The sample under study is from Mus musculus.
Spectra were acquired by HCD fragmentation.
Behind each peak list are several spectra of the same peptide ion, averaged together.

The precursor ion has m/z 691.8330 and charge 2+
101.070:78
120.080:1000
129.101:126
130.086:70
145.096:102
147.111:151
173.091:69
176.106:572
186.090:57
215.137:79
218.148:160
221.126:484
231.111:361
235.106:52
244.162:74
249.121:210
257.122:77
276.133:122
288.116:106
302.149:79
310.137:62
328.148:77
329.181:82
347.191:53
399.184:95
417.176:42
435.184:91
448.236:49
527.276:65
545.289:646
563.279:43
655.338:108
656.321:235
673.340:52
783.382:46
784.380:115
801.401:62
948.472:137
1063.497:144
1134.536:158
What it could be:
1) FTADFQQPTEAK, probability 0.99
PTMs: none; Elemental formula: C62H91N15O21; Matched intensity: 86%; From protein: Serine protease inhibitor A3K (Serpina3k, P07759); Species: Mus musculus
Peaks accounted for: 147.111 is y1 +K, 218.148 is y2 +A, 347.191 is y3 +E, 448.236 is y4 +T, 545.289 is y5 +P, 673.340 is y6 +Q, 801.401 is y7 +Q, 948.472 is y8 +F, 1063.497 is y9 +D, 1134.536 is y10 +A, 249.121 is b2 +FT, 435.184 is b4 +AD, 129.101 is y1-H2O, 130.086 is y1-NH3, 329.181 is y3-H2O, 527.276 is y5-H2O, 655.338 is y6-H2O, 656.321 is y6-NH3, 784.380 is y7-NH3, 231.111 is b2-H2O, 302.149 is b3-H2O, 417.176 is b4-H2O, 221.126 is a2, 145.096 is int(TA-CO), 173.091 is int(TA), 257.122 is int(QQ), 276.133 is int(FQ), 288.116 is int(TAD), 310.137 is int(PTE-H2O), 328.148 is int(PTE), 399.184 is int(PTEA), 101.070 is Q immonium, 120.080 is F immonium